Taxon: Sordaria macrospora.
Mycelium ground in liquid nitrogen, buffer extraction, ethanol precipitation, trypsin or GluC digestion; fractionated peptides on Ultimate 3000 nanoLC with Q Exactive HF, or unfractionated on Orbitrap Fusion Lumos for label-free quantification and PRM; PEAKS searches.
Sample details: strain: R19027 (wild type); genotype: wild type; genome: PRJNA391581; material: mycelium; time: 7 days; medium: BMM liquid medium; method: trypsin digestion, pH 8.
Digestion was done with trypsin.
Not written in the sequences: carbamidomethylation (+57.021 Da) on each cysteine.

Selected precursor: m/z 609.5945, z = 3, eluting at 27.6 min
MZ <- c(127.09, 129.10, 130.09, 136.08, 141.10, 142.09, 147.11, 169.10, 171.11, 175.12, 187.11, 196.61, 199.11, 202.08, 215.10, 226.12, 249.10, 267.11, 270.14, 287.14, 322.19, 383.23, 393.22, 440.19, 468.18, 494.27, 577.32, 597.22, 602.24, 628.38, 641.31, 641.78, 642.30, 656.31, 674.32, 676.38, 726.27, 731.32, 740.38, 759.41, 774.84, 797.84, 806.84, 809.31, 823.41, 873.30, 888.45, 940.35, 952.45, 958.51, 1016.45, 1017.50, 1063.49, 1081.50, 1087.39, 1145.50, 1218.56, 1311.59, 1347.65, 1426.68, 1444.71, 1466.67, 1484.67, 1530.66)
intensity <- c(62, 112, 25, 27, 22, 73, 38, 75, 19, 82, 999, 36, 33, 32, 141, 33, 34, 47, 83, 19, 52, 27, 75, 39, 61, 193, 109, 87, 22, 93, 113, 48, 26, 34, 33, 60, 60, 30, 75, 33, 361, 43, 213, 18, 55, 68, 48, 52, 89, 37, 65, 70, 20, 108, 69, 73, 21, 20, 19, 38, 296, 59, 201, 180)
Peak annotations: 175.12 = y1+ | 322.19 = y2+ | 393.22 = y3+ | 494.27 = y4+ | 641.31 = y5+ | 740.38 = y6+ | 1016.45 = y8+ | 1145.50 = y9+ | 641.78 = y10++ | 806.84 = y13++ | 215.10 = b2+ | 940.35 = b8+ | 1087.39 = b9+ | 676.38 = y6-CH4SO+ | 823.41 = y7-CH4SO+ | 952.45 = y8-CH4SO+ | 1081.50 = y9-CH4SO+ | 1218.56 = y10-CH4SO+ | 774.84 = y13-CH4SO++ | 797.84 = y13-H2O++ | 187.11 = a2+ | 202.08 = internal SN | 249.10 = internal EH-H2O | 267.11 = internal EH | 468.18 = internal SNEH
Possible peptides:
1. DVSNEHEEM(ox)VM(ox)TAFR	firm
Calculated monoisotopic mass: 1825.7611 Da; Explained intensity: 58%; Cleavages seen: 11 of 14; Observed mass: 1825.762 Da
Probably co-isolated: TPALPPYEDNTPAGQKK [z=3] - 147.11 = y1+ | 199.11 = b2+ | 270.14 = b3+ | 383.23 = b4+ | 628.38 = y6+ | 1347.65 = y12+ | 1444.71 = y13+